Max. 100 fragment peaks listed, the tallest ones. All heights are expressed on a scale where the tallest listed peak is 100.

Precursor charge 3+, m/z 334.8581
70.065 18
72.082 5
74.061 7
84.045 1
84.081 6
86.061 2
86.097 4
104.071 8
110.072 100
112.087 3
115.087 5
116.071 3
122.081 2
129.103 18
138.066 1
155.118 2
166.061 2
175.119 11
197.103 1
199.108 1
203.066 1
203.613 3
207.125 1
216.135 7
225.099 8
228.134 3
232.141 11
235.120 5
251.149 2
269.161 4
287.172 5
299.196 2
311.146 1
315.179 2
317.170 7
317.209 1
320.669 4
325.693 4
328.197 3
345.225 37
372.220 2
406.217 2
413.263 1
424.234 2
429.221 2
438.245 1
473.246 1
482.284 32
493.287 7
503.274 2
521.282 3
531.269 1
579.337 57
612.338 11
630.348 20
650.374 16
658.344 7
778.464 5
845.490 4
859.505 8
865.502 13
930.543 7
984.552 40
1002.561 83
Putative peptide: HSKAPHLGR (confidence 99%)
Modified residues: none; Molecular formula: C43H71N17O11; Calculated mass: 1001.5519 Da; Precursor error: +0.6 ppm; Cleavages seen: 8 of 8; From protein: Probable ribonuclease ZC3H12C (ZC3H12C, Q9C0D7); Location: 733-741; Protein's organism: Homo sapiens; Measured neutral mass: 1001.552 Da; Stretches of unproven order: none
Annotation:
mz,ion
70.07,imm P
84.08,imm K-NH3
86.10,imm L/I
110.07,imm H
112.09,imm R-NH3
175.12,y1
197.10,a2
203.61,b4-H2O++
207.13,PH-CO internal
216.14,SK internal
225.10,b2
232.14,y2
235.12,PH internal
251.15,HL internal
269.16,SKA-H2O internal
287.17,SKA internal
320.67,b6-H2O++
325.69,y6++
328.20,y3-NH3
345.23,y3
406.22,b4-H2O
424.23,b4
482.28,y4
493.29,a5
503.27,b5-H2O
521.28,b5
579.34,y5
630.35,a6
650.37,y6
658.34,b6
778.46,y7
865.50,y8
1002.56,p

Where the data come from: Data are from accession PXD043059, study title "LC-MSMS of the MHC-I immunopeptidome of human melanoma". Organism: Homo sapiens. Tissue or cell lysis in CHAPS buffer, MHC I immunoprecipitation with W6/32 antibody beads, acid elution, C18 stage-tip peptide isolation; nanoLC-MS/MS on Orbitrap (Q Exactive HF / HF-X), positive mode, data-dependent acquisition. Conditions of this sample: extract: MHC class I immunoprecipitated peptides. Peptides analyzed as is, no protease digest.